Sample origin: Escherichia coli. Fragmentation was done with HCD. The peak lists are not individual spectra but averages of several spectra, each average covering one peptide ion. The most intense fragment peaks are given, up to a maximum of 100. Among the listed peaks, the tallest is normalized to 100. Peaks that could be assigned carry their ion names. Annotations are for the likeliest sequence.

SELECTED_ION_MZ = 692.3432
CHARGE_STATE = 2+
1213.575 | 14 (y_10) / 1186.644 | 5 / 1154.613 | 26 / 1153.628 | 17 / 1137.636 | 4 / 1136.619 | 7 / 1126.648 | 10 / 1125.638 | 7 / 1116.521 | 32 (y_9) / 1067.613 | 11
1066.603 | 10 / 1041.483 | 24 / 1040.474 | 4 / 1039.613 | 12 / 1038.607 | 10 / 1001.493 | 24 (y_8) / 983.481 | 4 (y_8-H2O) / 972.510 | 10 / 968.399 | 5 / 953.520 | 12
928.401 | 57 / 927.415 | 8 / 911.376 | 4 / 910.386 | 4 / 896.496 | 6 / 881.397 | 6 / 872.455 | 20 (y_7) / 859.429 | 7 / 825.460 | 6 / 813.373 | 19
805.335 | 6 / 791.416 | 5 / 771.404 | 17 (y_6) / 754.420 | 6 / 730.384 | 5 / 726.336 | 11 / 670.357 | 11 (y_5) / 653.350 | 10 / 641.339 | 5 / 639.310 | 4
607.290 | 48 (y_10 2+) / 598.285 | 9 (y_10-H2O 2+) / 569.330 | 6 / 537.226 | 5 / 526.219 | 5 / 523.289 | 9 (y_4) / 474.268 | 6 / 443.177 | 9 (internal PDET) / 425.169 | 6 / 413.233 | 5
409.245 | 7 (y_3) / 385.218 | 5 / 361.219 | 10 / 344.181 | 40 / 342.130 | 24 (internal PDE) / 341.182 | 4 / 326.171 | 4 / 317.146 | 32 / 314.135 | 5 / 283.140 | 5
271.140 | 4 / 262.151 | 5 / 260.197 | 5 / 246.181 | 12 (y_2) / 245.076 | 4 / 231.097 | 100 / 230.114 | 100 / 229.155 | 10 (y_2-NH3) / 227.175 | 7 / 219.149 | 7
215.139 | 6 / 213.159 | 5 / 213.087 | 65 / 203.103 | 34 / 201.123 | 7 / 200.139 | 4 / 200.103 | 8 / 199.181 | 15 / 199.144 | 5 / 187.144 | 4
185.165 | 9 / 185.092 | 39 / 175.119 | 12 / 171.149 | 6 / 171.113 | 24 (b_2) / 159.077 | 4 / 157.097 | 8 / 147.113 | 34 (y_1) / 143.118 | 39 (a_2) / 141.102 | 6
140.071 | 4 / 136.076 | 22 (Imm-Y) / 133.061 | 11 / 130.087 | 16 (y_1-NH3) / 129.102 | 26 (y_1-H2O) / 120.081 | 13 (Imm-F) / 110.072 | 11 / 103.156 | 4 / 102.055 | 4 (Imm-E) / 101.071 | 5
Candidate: VAPDETTFNYVK
Reliability: very strong, 99%
Modifications: none
Chemical formula: C63H94N14O21
Calculated mass: 1382.6718 Da
Share of listed intensity explained: 30%
Taxon: Escherichia coli